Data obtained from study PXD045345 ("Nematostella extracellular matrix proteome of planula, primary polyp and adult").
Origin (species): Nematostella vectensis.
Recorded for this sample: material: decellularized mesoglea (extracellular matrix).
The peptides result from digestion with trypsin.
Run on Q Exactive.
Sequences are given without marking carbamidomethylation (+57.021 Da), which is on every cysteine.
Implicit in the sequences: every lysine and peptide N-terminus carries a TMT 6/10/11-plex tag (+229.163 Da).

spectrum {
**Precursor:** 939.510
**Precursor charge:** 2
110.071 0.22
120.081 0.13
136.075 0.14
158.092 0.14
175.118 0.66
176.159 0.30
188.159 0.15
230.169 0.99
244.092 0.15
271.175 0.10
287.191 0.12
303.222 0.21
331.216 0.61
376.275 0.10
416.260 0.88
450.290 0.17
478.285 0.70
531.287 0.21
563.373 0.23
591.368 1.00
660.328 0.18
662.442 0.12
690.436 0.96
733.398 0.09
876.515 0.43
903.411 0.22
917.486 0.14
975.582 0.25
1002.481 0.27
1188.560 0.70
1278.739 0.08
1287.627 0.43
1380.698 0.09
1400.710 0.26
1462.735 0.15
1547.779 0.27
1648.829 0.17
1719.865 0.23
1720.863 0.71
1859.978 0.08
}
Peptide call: TFLVWVNEEDQLR (0.90)
Chemical formula: C83[13C]4H133N20[15N]O25
Explained intensity: 80%
Backbone bonds with an ion: 10 of 12
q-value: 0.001
Measured neutral mass: 1877.005 Da
Order taken from the database: N7-E8, Q11-L12
Assignments: {"imm F": 120.081, "y1-NH3": 158.092, "y1": 175.118, "tag ion": 230.169, "int NE": 244.092, "y2-NH3": 271.175, "a1": 303.222, "b1": 331.216, "y3": 416.260, "a2": 450.290, "b2": 478.285, "y4": 531.287, "a3": 563.373, "b3": 591.368, "y5": 660.328, "a4": 662.442, "b4": 690.436, "b5": 876.515, "y7": 903.411, "b6": 975.582, "y8": 1002.481, "y9": 1188.560, "y10": 1287.627, "y11": 1400.710, "b10": 1462.735, "y12": 1547.779}